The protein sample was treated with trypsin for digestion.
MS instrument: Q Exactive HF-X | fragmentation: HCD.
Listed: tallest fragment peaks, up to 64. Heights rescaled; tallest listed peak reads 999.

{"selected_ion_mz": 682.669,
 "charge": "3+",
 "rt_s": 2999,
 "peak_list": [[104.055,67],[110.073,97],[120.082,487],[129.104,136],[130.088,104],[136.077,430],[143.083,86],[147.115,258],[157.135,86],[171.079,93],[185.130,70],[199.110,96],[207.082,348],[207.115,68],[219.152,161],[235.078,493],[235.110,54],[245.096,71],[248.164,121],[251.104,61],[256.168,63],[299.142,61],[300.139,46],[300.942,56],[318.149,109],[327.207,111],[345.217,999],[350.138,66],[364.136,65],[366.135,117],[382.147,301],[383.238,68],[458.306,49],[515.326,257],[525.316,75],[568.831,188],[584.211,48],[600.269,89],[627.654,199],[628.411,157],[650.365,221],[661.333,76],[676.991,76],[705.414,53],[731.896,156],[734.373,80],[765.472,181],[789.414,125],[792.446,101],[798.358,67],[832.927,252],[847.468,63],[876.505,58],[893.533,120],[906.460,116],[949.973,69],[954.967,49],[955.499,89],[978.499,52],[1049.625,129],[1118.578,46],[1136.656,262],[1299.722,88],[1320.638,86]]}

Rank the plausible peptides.
M[+15.9949]SFSDYYSGVQHIGIPTK
Posterior probability: 0.99

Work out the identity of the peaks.
imm M: 104.055
imm H: 110.073
imm F: 120.082
y1-H2O: 129.104
y1-NH3: 130.088
imm Y: 136.077
y1: 147.115
b2-CH4SO: 171.079
internal-PT: 199.110
a2: 207.082
internal-SF-CO: 207.115
b2: 235.078
internal-SF: 235.110
y2: 248.164
internal-YS: 251.104
b3-CH4SO: 318.149
y3-H2O: 327.207
y3: 345.217
internal-FSD: 350.138
b3-H2O: 364.136
internal-SDY: 366.135
b3: 382.147
y7++: 383.238
y4: 458.306
y5: 515.326
y10++: 525.316
y11++: 568.831
b5: 584.211
y6: 628.411
y12++: 650.365
precursor-CH4SO+++: 661.333
precursor-NH3+++: 676.991
y13++: 731.896
y7: 765.472
y14++: 789.414
y15++: 832.927
y8-NH3: 876.505
y8: 893.533
y16++: 906.460
y17++: 949.973
y10: 1049.625
y11: 1136.656
y12: 1299.722

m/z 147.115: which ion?
That's y1 at m/z 147.115, in other words the last residue (K), charge 1+.